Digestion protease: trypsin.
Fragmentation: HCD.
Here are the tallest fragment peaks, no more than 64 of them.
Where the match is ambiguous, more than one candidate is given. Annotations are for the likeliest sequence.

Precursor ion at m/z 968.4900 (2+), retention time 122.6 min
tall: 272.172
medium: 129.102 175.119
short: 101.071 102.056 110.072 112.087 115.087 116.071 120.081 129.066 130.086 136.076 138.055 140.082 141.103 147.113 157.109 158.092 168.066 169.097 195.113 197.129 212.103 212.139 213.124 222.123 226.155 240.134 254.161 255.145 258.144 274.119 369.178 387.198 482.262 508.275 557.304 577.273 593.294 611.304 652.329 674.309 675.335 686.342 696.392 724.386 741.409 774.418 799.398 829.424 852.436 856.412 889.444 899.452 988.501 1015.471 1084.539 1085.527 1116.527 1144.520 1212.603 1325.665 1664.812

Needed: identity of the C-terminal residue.
R = arginine.

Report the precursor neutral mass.
The m/z less the proton mass (1.00728), all multiplied by 2, is 1934.965 Da.

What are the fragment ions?
m/z 175.119: y1
m/z 272.172: y2
m/z 387.198: y3
m/z 557.304: y5
m/z 686.342: y6
m/z 899.452: y8
m/z 1084.539: y10
m/z 1212.603: y11
m/z 1325.665: y12
m/z 482.262: b4
m/z 611.304: b5
m/z 724.386: b6
m/z 852.436: b7
m/z 1664.812: b15
m/z 157.109: y1-H2O
m/z 158.092: y1-NH3
m/z 254.161: y2-H2O
m/z 255.145: y2-NH3
m/z 593.294: b5-H2O
m/z 197.129: a2
m/z 696.392: a6
m/z 240.134: int EK-H2O
m/z 258.144: int EK
m/z 101.071: immonium Q
m/z 102.056: immonium E
m/z 112.087: immonium R-NH3

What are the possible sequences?
[Gln->pyro-Glu]-QLEKELQGQNVEAVDPR 99%

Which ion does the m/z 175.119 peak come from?
What appears at m/z 175.119 is y1, namely the last residue (R), charge 1+.

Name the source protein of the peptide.
Ankyrin repeat domain-containing protein 13A (ANKRD13A, Q8IZ07), residues 24 to 40.

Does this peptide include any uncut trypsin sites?
Missed after K4; count 1.